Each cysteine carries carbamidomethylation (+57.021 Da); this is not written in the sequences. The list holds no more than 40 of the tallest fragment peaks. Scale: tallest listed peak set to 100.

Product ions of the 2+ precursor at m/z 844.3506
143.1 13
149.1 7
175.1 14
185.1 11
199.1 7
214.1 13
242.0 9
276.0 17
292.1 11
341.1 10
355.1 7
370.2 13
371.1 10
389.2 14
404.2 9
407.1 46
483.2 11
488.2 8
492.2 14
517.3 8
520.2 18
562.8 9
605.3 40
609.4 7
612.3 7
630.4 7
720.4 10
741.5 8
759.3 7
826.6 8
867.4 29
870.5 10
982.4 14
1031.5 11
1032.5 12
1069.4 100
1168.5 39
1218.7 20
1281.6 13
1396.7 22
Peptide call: MCDLVSDFDGFSER[Label:13C(6)15N(4)]
Confidence in the match: 99%
Chemical formula: C64[13C]6H104N14[15N]4O26S2
Share of listed intensity explained: 59%
Cleavages seen: 9 of 13
From protein: Adenylosuccinate synthetase isozyme 2 (ADSS2, P30520)
Residues: 181-194
Measured neutral mass: 1686.687 Da
Matched peaks:
| m/z | ion |
|---|---|
| 185.1 | y_1 |
| 292.1 | b_2 |
| 389.2 | b_3-H2O |
| 407.1 | b_3 |
| 492.2 | a_4 |
| 520.2 | b_4 |
| 605.3 | y_5 |
| 720.4 | y_6 |
| 867.4 | y_7 |
| 982.4 | y_8 |
| 1069.4 | y_9 |
| 1168.5 | y_10 |
| 1281.6 | y_11 |
| 1396.7 | y_12 |

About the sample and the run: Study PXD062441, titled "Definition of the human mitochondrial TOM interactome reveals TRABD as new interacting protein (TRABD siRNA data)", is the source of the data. The origin of the sample is Homo sapiens. The peptides result from digestion with trypsin. The peptide ions were fragmented by HCD; the mass spectrometer was Orbitrap Ascend. Low-resolution MS/MS; allow 0.5 m/z on fragment masses.